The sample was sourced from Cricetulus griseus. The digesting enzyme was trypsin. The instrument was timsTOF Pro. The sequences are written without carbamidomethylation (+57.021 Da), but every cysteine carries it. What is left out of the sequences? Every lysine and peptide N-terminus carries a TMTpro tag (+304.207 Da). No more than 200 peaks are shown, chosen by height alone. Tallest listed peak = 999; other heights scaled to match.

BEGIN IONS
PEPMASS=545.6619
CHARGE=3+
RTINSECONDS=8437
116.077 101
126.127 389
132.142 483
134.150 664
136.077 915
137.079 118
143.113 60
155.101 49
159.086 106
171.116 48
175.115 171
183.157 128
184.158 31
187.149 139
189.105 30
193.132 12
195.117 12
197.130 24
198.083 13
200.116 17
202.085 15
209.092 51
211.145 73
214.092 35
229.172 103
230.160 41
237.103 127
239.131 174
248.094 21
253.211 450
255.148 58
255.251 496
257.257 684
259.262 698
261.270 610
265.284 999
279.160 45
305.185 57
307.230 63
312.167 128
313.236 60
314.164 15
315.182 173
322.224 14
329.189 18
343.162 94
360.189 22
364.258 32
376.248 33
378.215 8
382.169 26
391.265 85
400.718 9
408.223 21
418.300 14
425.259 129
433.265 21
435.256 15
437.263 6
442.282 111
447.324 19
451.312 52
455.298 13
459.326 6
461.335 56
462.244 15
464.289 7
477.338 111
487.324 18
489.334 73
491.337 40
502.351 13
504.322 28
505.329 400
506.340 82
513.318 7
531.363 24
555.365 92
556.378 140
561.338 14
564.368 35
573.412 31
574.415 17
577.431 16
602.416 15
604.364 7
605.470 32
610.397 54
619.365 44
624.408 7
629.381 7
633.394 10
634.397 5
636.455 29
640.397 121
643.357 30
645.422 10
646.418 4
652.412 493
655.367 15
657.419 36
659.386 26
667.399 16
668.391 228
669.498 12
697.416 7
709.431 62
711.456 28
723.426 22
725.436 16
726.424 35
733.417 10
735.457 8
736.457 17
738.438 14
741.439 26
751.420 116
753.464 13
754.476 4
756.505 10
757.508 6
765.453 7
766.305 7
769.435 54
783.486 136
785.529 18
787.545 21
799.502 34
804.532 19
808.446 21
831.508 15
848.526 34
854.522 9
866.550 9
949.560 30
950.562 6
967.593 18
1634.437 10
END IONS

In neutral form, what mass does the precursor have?
Subtract 1.00728 from the m/z and multiply the result by 3: 1633.964 Da.

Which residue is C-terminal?
It is arginine (R).

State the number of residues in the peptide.
12 amino acid residues.

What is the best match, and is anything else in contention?
1. SLYTLTPLLGPR | very high, 99%

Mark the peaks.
[(175.115, "y1"), (329.189, "y3"), (442.282, "y4"), (555.365, "y5"), (652.412, "y6"), (753.464, "y7"), (866.550, "y8"), (967.593, "y9"), (505.329, "b2"), (668.391, "b3"), (769.435, "b4"), (255.148, "y2-NH3"), (312.167, "y3-NH3"), (425.259, "y4-NH3"), (735.457, "y7-H2O"), (848.526, "y8-H2O"), (487.324, "b2-H2O"), (751.420, "b4-H2O"), (364.258, "a1"), (477.338, "a2"), (640.397, "a3"), (741.439, "a4"), (136.077, "Y immonium"), (126.127, "reporter ion"), (132.142, "reporter ion"), (134.150, "reporter ion"), (137.079, "Y immonium M+1")]